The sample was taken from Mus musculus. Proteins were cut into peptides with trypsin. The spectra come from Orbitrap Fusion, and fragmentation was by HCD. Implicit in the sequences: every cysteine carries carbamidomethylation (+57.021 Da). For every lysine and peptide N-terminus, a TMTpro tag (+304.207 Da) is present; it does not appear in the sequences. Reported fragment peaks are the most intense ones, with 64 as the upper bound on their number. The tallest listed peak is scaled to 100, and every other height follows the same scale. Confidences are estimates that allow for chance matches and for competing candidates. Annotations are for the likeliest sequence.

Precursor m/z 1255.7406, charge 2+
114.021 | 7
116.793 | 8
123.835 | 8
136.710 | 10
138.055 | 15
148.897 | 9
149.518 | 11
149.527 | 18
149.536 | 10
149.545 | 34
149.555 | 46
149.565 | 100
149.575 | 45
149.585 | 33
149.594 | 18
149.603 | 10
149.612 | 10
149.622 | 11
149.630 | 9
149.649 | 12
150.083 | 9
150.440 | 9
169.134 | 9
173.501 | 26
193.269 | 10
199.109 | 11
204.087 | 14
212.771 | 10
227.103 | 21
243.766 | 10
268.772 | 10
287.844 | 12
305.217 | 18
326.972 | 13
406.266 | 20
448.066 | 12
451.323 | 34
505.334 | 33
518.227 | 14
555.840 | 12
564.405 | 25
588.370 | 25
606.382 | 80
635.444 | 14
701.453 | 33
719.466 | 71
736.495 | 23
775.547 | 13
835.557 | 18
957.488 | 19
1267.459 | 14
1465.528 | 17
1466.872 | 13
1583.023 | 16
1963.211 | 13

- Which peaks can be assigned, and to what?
  606.382,b3
719.466,b4
451.323,y1
701.453,b4-H2O
505.334,b2
564.405,y2
588.370,b3-H2O
736.495,y4
406.266,b1
305.217,cleaved tag
835.557,y5
635.444,y3
518.227,int(PYQE)

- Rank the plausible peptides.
  TVTIPTQPYQEIVTALK
P(correct): 0.99